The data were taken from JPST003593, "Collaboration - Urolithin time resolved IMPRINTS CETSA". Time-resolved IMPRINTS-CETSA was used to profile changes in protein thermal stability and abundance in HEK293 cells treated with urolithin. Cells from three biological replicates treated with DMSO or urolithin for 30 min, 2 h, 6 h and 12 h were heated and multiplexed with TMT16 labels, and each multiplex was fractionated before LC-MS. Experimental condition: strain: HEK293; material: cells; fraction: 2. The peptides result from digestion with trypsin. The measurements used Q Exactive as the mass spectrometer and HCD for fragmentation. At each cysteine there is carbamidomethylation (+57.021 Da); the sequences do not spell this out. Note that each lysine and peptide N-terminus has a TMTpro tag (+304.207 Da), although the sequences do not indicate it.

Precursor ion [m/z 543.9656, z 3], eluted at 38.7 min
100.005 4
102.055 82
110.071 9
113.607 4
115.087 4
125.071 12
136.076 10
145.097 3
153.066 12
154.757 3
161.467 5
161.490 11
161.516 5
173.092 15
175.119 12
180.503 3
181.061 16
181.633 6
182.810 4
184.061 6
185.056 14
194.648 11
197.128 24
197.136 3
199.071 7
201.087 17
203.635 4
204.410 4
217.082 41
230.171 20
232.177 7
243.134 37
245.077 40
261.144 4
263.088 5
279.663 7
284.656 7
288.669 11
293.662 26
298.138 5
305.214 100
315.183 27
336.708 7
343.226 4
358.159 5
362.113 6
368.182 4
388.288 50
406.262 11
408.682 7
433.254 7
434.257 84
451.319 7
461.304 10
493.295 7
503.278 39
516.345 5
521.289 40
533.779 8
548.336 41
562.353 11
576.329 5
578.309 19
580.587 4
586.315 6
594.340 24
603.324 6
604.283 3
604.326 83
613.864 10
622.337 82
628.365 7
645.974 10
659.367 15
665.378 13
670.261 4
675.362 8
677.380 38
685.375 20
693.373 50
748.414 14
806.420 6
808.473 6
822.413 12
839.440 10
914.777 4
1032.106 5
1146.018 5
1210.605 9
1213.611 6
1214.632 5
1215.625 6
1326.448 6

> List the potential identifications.
1) ESTAEKDEL 98%

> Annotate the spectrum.
| m/z | ion |
|---|---|
| 305.214 | tag ion |
| 434.257 | b1 |
| 604.326 | b3-H2O |
| 622.337 | b3 |
| 102.055 | Imm-E |
| 693.373 | b4 |
| 521.289 | b2 |
| 503.278 | b2-H2O |
| 677.380 | internal-EKD |
| 243.134 | y2-H2O |
| 594.340 | a3 |
| 685.375 | b7++ |
| 659.367 | internal-EKD-H2O |
| 748.414 | internal-AEKD |
| 665.378 | a4 |
| 822.413 | b5 |
| 406.262 | a1 |
| 675.362 | b4-H2O |
| 493.295 | a2 |
| 806.420 | internal-EKDE |
| 808.473 | y4 |
| 358.159 | y3-H2O |
| 261.144 | y2 |

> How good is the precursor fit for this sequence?
Referenced to the computed m/z of 543.9658, the error is -0.3 ppm.

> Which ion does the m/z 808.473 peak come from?
That's y4 at m/z 808.473, in other words the last 4 residues (KDEL), charge 1+.

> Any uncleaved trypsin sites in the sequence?
n = 1; after K6.